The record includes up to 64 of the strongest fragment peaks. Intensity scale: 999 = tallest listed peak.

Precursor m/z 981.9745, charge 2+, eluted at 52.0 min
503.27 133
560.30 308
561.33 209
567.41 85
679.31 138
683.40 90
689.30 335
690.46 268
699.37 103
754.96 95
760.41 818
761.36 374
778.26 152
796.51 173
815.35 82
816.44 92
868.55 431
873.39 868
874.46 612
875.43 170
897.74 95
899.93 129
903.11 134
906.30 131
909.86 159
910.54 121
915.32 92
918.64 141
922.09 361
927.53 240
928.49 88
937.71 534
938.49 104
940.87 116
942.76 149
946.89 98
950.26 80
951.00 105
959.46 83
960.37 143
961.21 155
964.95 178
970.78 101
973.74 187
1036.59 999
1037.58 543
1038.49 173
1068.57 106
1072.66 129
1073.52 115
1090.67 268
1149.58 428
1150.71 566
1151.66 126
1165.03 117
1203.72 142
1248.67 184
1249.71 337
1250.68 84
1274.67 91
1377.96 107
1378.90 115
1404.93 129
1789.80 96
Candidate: INGDGQ[Deamidated]EVLYLAEGDNVR (confidence 50%) or IN[Deamidated]GDGQEVLYLAEGDNVR (confidence 40%)
Peak labels (top candidate): y4 (503.27), y5 (560.30), y6 (689.30), y7 (760.41), y7 13C (761.36), b8-H2O (796.51), y16(2+) (868.55), y8 (873.39), y8 13C (874.46), b9 (927.53), b9 13C (928.49), y9 (1036.59), y9 13C (1037.58), b10 (1090.67), y10 (1149.58), b11 (1203.72), y11 (1248.67), b12 (1274.67)

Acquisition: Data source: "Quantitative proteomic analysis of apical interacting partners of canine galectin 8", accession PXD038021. The sample was taken from Canis lupus familiaris. Digestion was done with trypsin. Instrument: LTQ Orbitrap Elite (fragmentation by CID). Fragment masses are of low resolution, good to about 0.5 m/z.